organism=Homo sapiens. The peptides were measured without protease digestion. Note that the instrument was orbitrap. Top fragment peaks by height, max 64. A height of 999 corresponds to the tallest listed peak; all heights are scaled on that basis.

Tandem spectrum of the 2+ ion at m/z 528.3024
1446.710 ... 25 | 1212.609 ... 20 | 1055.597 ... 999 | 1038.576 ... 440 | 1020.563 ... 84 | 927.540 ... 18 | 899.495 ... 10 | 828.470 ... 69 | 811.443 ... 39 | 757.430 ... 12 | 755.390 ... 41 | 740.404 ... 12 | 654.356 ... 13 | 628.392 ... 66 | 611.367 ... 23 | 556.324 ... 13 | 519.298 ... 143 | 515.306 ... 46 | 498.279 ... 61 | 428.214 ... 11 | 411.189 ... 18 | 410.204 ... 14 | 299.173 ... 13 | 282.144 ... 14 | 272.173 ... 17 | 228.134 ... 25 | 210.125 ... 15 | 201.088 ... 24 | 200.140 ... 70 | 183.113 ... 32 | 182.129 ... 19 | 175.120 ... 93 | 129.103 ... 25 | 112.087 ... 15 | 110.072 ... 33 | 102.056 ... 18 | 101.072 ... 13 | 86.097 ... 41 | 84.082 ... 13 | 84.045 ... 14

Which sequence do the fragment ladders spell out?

Taking the precursor at m/z 528.3024 with its charge of 2+, we get a neutral mass of 1054.590 Da.

y ions: C-terminus first, starting mass water plus a proton (19.018):
y1 175.120: +156.102 = R
y? 515.306: +340.186 = a stretch of undetermined residues
y? 628.392: +113.086 = L/I
y? 757.430: +129.038 = E
y? 828.470: +71.040 = A
y? 927.540: +99.070 = V
Spacing between the final y ion and MH+: 128.06 = Q

The b-ion series, read from the N-terminus, with a start of 1.007 (one proton):
b2 228.134: +227.127 = possibly A + R, or L/I + N, or Q + V
b3 299.173: +71.039 = A
b4 428.214: +129.041 = E

So far the sequence reads QVAEL(340.186 Da)R, with masses in place of the unread parts. L is written for L/I.

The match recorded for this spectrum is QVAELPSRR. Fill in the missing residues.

The gap of 340.186 is PSR, calculated 340.186.
Total: 1054.588 Da calculated, 1054.590 Da from the precursor.

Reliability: near certain, 99%
Marked peaks: y1 175.120, y4 515.306, y5 628.392, y6 757.430, y7 828.470, y8 927.540, b2 228.134, b3 299.173, b4 428.214, y4-NH3 498.279, y5-NH3 611.367, y6-NH3 740.404, y7-NH3 811.443, b2-H2O 210.125, b3-NH3 282.144, b4-H2O 410.204, b4-NH3 411.189, a1 101.072, a2 200.140, precursor-H2O(2+) 519.298, precursor 1055.597, immonium E-H2O 84.045, immonium L/I 86.097, immonium E 102.056, immonium R-NH3 112.087